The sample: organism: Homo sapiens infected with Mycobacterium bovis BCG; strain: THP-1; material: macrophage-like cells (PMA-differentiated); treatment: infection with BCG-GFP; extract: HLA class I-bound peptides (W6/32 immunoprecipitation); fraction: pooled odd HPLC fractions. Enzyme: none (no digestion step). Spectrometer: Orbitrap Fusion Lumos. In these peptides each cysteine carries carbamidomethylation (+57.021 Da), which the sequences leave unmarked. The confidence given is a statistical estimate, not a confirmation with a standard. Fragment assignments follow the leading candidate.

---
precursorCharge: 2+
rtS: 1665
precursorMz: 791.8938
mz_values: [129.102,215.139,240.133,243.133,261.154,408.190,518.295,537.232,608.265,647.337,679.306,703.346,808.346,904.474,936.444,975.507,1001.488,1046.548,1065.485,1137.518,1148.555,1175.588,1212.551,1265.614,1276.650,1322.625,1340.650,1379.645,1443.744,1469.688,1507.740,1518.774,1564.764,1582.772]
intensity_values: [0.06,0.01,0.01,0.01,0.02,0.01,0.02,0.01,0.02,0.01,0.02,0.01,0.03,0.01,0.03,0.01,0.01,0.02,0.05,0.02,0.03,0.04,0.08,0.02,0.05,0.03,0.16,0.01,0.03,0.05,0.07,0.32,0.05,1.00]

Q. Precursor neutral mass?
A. 1581.773 Da, found by subtracting 1.00728 from the m/z and multiplying the difference by 2.

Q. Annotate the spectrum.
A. 215.139 (a_2); 243.133 (b_2); 261.154 (y_3); 408.190 (y_4); 518.295 (b_4); 537.232 (y_5); 608.265 (y_6); 647.337 (b_5); 679.306 (y_7); 808.346 (y_8); 904.474 (b_7); 936.444 (y_9); 975.507 (b_8); 1001.488 (y_10-CH4SO); 1046.548 (b_9); 1065.485 (y_10); 1148.555 (y_11-CH4SO); 1175.588 (b_10); 1212.551 (y_11); 1276.650 (y_12-CH4SO); 1322.625 (b_11); 1340.650 (y_12); 1379.645 (b_12); 1443.744 (b_13-CH4SO); 1469.688 (y_13); 1507.740 (b_13); 1582.772 (parent)

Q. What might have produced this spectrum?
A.
1. IEKFEKEAAEM(+15.99)GKG	99%